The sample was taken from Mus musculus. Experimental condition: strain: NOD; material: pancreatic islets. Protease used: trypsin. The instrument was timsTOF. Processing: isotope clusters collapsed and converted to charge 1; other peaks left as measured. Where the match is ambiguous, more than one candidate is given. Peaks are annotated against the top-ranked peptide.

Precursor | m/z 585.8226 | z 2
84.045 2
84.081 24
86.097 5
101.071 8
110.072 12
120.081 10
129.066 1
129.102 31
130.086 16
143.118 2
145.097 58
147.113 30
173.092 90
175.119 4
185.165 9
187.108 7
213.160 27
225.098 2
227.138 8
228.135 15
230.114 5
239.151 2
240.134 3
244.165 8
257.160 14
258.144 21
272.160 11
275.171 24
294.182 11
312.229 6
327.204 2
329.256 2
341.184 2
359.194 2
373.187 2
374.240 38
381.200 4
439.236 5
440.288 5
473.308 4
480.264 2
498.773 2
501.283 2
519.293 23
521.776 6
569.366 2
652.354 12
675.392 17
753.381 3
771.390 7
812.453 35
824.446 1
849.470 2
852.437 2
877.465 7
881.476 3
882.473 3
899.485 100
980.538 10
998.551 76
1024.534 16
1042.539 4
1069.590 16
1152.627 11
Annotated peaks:
ion	m/z
imm. K-NH3	84.081
GA-CO internal	101.071
imm. H	110.072
imm. F	120.081
GA internal	129.066
y1-H2O	129.102
y1-NH3	130.086
a2	145.097
y1	147.113
b2	173.092
VS internal	187.108
SH internal	225.098
AVS-H2O internal	240.134
a3	244.165
AVS internal	258.144
b3	272.160
y2	294.182
b4-H2O	341.184
b4	359.194
PGAF internal	373.187
SHR internal	381.200
b9(2+)	439.236
y5	519.293
b6	652.354
y6	675.392
y7	812.453
a9	849.470
b9	877.465
y8-H2O	881.476
y8-H2O isotope	882.473
y8	899.485
y9-H2O	980.538
y9	998.551
b10	1024.534
y10	1069.590
Matches:
1. TAVSHRPGAFK - firm
Calculated monoisotopic mass: 1169.6305 Da
Bond coverage: 8 of 10
Protein match: Myeloid-derived growth factor (Mydgf, Q9CPT4)
Taxon: Mus musculus
Measured neutral mass: 1169.631 Da